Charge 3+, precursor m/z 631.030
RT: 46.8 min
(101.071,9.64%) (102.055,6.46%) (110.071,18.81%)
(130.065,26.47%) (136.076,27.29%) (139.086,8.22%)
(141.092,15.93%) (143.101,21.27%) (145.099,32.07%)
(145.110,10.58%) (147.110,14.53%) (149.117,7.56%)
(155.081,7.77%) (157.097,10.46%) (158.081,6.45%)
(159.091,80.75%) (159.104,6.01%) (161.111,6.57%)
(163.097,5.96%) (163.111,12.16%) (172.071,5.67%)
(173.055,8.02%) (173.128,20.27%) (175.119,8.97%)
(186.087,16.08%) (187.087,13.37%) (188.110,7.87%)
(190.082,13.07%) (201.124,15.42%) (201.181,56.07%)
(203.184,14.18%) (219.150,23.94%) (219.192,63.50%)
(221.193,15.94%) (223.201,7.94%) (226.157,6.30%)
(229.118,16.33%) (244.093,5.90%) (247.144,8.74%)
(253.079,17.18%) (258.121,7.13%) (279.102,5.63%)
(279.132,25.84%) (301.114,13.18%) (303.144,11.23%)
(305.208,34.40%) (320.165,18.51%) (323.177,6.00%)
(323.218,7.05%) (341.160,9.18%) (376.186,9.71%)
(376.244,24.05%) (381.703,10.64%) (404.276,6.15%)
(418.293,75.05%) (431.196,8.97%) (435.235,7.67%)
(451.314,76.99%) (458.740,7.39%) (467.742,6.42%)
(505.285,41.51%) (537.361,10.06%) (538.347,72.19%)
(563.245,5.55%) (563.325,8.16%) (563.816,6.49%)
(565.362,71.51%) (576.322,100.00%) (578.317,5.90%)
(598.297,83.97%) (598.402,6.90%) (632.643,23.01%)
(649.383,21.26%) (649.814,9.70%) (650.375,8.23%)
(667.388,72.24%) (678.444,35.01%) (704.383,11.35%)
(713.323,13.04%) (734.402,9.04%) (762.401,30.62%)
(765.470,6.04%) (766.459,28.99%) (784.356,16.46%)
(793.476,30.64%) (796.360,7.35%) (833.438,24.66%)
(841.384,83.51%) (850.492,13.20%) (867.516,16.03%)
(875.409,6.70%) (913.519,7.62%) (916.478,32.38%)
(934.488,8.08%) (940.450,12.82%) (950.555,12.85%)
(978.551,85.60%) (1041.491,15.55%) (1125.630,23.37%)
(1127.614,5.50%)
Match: [iTRAQ8plex]-LFIDGQFVESK[iTRAQ8plex]
Probability: 99%
Lower-ranked matches: none
Mods: an iTRAQ 8-plex tag on the N-terminus and an iTRAQ 8-plex tag on K11; Elemental formula: C74[13C]14H139N19[15N]2O24; Calculated monoisotopic mass: 1890.0712 Da; Share of listed intensity explained: 32%; Protein's organism: Penaeus vannamei; Neutral mass: 1890.068 Da; Order taken from the database: none
Annotation: 451.314 (y1), 538.347 (y2), 667.388 (y3), 766.459 (y4), 913.519 (y5), 418.293 (b1), 565.362 (b2), 678.444 (b3), 793.476 (b4), 850.492 (b5), 978.551 (b6), 1125.630 (b7), 649.383 (y3-18), 537.361 (a2), 950.555 (a6), 301.114 (int(DGQ)), 376.186 (int(FID)), 101.071 (imm(Q)), 102.055 (imm(E))

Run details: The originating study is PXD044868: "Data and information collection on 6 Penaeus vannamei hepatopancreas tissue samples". Origin (species): Penaeus vannamei. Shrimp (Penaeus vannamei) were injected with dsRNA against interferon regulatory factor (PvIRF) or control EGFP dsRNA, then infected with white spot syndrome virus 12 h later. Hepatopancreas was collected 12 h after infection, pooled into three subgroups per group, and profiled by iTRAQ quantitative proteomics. Conditions of this sample: material: hepatopancreas; treatment: white spot syndrome virus infection; time: 12 h post infection. The enzyme used for digestion was trypsin. Spectra were acquired on Q Exactive HF.